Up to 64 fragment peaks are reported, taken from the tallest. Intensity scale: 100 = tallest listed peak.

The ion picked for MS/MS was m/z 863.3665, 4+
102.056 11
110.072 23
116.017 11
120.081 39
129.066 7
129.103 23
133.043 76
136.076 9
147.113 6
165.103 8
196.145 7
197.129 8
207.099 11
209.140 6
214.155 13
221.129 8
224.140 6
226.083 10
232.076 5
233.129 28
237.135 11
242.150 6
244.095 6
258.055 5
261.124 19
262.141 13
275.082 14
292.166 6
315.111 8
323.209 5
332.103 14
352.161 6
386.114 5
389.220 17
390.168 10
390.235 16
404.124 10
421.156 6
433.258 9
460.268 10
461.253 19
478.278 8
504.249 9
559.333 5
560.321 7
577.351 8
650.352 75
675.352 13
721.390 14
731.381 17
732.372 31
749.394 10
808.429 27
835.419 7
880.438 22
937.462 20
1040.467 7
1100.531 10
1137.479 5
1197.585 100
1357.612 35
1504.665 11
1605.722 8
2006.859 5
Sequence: QIVHVDGMC(cam)NEC(cam)GNC(cam)ATFC(cam)PYESAPYKDK [high, 99%]
Molecular formula: C144H216N40O49S5
Monoisotopic mass: 3449.4243 Da
Mass error: +3.6 ppm
Share of listed intensity explained: 90%
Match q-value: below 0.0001
Order not shown by the fragments: Q1-I2, V3-H4, D6-G7, N10-A16, P25-Y26
Peak labels: y1 = 147.113 | y2 = 262.141 | y3 = 390.235 | y5 = 650.352 | y6 = 721.390 | y7 = 808.429 | y8 = 937.462 | y9 = 1100.531 | y10 = 1197.585 | y11 = 1357.612 | y12 = 1504.665 | y13 = 1605.722 | b2 = 242.150 | b4 = 478.278 | b5 = 577.351 | b7 = 749.394 | b8 = 880.438 | b9 = 1040.467 | y1-H2O = 129.103 | b2-H2O = 224.140 | b3-H2O = 323.209 | b4-H2O = 460.268 | b4-NH3 = 461.253 | b5-H2O = 559.333 | b5-NH3 = 560.321 | b6-NH3 = 675.352 | b7-H2O = 731.381 | b7-NH3 = 732.372 | b10-NH3 = 1137.479 | a2 = 214.155 | int VH-CO = 209.140 | int NE-H2O = 226.083 | int C(cam)A = 232.076 | int PY-CO = 233.129 | int VH = 237.135 | int NE = 244.095 | int PY = 261.124 | int C(cam)N = 275.082 | int YK = 292.166 | int C(cam)GN = 332.103 | int HVD = 352.161 | int C(cam)NE-H2O = 386.114 | int PYK = 389.220 | int PYE = 390.168 | int C(cam)NE = 404.124 | int C(cam)PY = 421.156 | int PYKD = 504.249 | imm. E = 102.056 | imm. H = 110.072 | imm. F = 120.081 | imm. C(cam) = 133.043 | imm. Y = 136.076

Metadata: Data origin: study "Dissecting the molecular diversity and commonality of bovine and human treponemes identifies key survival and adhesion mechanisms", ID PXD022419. Sample conditions: material: cell pellet. Digestion was done with trypsin. The peptides were measured on Q Exactive.